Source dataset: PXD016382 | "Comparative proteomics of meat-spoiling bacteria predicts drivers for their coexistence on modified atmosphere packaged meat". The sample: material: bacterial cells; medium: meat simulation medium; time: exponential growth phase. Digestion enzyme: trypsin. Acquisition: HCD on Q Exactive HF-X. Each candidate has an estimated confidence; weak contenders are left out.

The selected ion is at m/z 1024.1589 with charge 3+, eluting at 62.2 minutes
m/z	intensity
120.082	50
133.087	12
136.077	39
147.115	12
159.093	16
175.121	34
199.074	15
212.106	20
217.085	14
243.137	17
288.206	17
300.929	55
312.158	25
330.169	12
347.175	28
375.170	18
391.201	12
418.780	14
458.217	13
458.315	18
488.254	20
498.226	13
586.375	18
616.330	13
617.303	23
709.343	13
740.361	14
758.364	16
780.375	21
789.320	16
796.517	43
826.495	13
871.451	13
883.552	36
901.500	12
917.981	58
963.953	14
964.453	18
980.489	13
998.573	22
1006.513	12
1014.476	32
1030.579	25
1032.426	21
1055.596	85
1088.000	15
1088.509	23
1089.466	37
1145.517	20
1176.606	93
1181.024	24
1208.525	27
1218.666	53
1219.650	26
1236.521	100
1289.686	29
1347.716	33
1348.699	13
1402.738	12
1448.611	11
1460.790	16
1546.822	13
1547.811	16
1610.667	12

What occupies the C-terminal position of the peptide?
R (arginine).

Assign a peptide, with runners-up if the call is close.
RWDSDEGWGFPGGYLEYGDSPIQAVIR
Chance of being right: 0.99

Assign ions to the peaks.
y1 +R: 175.121
y2 +I: 288.206
y4 +AV: 458.315
y5 +Q: 586.375
y7 +PI: 796.517
y8 +S: 883.552
y9 +D: 998.573
y10 +G: 1055.596
y11 +Y: 1218.666
y12 +E: 1347.716
y13 +L: 1460.790
y17 2+: 917.981
b3 +RWD: 458.217
b6 +SDE: 789.320
b8 +GW: 1032.426
b9 +G: 1089.466
b10 +F: 1236.521
b14: 1610.667
a10: 1208.525
internal PGG: 212.106
internal LE: 243.137
internal PGGY: 375.170
internal GGYL: 391.201
internal PGGYL: 488.254
internal PGGYLE: 617.303
F immonium: 120.082
Y immonium: 136.077
W immonium: 159.093

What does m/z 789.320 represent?
The signal at m/z 789.320 corresponds to b6, namely the first 6 residues (RWDSDE), charge 1+.

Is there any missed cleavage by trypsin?
The count is 1, after R1.